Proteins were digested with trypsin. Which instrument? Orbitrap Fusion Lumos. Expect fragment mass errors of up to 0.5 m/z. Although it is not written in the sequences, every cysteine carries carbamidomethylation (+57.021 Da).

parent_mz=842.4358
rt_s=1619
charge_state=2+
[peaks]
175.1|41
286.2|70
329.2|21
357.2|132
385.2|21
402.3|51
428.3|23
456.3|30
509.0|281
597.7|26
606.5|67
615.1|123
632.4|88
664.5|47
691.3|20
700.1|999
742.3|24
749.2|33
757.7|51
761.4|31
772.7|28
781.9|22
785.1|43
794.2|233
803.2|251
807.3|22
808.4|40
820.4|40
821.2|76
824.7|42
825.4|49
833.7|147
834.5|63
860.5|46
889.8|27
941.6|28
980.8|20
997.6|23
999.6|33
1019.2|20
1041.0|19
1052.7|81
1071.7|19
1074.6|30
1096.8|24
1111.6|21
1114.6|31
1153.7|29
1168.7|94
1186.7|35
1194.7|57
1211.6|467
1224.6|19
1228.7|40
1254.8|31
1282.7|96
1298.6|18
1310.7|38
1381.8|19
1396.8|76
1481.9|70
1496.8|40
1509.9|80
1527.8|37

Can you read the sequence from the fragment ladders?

The neutral mass of the precursor (m/z 842.4358, 2+) is 1682.857 Da.

With water plus a proton (19.018) as the starting point, the y ladder from the C-terminus reads:
y1 175.1: +156.1 = R
y3 402.3: +227.2 = a gap that fits A + R, or K/Q + V, or L/I + N (order open)
y5 632.4: +230.1 = a gap that fits D + D, or E + T, or M + V (order open)
y6 761.4: +129.0 = E
y7 860.5: +99.1 = V
y? 1228.7: +368.2 = a gap of unknown composition
Going from the last y ion to the whole peptide (MH+): 455.2 = a gap of unknown composition

b ladder, read from the N-terminal end, beginning with a proton (1.007):
b? 286.2: +285.2 = a gap that fits E + R, or V + W (order open)
b? 357.2: +71.0 = A
b? 456.3: +99.1 = V
b? 1052.7: +596.4 = a gap of unknown composition
b? 1153.7: +101.0 = T
b? 1282.7: +129.0 = E
b? 1396.8: +114.1 = N
b? 1509.9: +113.1 = L/I
Last b ion to whole peptide (MH+, less water): 156.0 = R

Partial sequence: (285.2 Da)AV(368.2 Da)VETENLR. L = Leu or Ile.

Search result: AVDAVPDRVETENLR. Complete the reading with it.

285.2 Da is AVD, whose residues add up to 285.132.
368.2 Da is PDR, whose residues add up to 368.181.
Total: 1682.859 Da calculated, 1682.857 Da from the precursor.

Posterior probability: 99%
Assignments:
mz,ion
700.1,y12^2
1211.6,y10-NH3
509.0,y8^2
833.7,precursor-H2O^2
357.2,b4
615.1,y10^2
1282.7,b12
632.4,y5
1052.7,b10
1509.9,b14
1396.8,b13
1481.9,a14
286.2,b3
402.3,y3
664.5,y11^2
860.5,y7
175.1,y1
1496.8,y13-NH3
1228.7,y10
1310.7,y11-NH3
999.6,y8-NH3
1114.6,y9-NH3
761.4,y6
456.3,b5
1153.7,b11
428.3,a5
329.2,a4
385.2,y3-NH3
1381.8,y12-NH3